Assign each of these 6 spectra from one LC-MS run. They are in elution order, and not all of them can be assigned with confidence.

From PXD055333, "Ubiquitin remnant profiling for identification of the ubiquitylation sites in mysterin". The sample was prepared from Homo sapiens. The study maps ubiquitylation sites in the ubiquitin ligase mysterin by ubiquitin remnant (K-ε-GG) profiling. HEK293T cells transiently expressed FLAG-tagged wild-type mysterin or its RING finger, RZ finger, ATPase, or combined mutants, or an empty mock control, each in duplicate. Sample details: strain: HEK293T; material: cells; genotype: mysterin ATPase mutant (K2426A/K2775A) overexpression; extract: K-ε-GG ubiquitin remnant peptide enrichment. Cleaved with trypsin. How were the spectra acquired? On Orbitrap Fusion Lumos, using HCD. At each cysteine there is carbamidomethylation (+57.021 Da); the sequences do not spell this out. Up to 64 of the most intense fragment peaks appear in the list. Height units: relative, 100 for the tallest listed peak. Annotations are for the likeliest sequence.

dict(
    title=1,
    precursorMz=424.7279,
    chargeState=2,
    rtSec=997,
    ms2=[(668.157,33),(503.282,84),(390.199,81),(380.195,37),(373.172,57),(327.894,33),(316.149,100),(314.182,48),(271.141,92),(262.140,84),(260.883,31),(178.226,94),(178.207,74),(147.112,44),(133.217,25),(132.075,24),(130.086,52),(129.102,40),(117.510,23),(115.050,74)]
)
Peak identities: none made
Peptide matches: no reliable match
Neutral mass: 847.441 Da

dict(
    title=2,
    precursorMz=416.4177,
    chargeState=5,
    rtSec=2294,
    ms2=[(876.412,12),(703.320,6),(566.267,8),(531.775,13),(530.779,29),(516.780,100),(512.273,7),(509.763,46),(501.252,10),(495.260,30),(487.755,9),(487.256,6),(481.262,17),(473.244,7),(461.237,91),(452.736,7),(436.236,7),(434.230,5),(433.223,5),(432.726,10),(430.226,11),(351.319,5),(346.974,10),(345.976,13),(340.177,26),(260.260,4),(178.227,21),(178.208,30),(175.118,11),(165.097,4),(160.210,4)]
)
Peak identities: none made
Peptide matches: no peptide assigned
Neutral mass: 2077.052 Da

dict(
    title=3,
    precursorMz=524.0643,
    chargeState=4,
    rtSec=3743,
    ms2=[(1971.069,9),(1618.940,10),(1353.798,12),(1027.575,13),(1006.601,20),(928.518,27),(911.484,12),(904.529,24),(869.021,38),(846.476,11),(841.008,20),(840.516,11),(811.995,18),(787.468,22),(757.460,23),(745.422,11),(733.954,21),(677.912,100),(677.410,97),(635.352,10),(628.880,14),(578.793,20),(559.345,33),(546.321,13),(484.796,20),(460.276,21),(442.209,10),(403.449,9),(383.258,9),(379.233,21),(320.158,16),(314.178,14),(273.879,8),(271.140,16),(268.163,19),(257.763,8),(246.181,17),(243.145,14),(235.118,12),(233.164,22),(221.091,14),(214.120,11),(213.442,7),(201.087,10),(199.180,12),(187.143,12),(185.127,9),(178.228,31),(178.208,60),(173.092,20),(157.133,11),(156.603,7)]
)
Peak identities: none made
Peptide matches: unidentified
Neutral mass: 2092.228 Da

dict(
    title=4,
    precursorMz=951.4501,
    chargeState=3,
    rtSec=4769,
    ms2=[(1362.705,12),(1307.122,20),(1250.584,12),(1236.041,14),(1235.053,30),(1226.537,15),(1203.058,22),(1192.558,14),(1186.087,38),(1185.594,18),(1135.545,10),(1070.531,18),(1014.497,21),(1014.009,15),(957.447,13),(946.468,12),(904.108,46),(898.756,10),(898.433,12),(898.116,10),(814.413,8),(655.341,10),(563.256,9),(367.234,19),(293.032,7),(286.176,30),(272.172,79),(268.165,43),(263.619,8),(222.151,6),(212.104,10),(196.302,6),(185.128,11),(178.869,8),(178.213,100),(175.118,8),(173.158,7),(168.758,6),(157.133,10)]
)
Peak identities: none made
Peptide matches: none found
Neutral mass: 2851.328 Da

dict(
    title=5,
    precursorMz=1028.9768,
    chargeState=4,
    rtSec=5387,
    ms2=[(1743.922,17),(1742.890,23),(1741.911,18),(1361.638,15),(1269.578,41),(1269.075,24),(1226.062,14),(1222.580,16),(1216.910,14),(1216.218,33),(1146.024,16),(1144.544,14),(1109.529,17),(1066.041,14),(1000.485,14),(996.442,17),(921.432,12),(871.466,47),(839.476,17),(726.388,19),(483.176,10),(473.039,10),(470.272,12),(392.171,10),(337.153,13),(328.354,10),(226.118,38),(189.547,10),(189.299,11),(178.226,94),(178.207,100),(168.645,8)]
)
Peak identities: none made
Peptide matches: no peptide assigned
Neutral mass: 4111.878 Da

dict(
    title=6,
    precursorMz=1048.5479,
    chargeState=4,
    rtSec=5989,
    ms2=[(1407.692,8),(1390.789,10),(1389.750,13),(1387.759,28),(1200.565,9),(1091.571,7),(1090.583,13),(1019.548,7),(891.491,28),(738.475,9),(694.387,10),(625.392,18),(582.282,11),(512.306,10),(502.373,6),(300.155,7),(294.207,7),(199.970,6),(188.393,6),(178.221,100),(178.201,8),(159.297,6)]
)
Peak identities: none made
Peptide matches: no confident match
Neutral mass: 4190.162 Da